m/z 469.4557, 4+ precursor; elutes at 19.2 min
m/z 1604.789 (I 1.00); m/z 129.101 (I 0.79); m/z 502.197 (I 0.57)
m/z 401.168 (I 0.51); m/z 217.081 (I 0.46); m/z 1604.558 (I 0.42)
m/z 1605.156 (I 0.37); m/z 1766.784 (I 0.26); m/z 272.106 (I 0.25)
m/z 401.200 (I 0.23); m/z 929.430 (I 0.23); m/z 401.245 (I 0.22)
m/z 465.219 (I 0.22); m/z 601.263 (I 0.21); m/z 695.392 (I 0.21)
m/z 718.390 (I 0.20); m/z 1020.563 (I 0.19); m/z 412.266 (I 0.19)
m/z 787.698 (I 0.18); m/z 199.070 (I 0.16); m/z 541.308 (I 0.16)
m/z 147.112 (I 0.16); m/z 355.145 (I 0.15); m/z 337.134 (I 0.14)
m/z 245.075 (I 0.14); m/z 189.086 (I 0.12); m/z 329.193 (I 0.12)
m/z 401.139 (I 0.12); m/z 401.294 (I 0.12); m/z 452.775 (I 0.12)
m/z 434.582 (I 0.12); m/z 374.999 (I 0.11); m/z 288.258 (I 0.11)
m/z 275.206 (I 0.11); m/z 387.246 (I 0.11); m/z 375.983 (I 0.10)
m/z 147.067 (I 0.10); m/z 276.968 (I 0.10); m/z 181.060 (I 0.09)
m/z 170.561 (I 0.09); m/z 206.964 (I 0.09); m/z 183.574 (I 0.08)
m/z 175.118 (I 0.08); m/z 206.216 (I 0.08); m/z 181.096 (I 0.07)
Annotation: 147.112 = y1 +K, 275.206 = y2 +K, 412.266 = y3 +H, 541.308 = y4 +E, 929.430 = y8, 465.219 = y8^2+, 272.106 = b2 +C[Pyro-carbamidomethyl]K, 502.197 = b4 +TE, 601.263 = b5 +V, 129.101 = y1-H2O, 355.145 = b3-H2O
Candidates: {"C[Pyro-carbamidomethyl]KTEVTDEDGSEEHKK": "moderate, 75%"}
Neutral mass: 1873.794 Da

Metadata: Sample: Schistosoma mansoni. Recorded for this sample: material: esophageal fragment of adult worm; time: adult, 45 days after mouse infection. The enzyme used for digestion was trypsin. Instrument used: Q Exactive HF.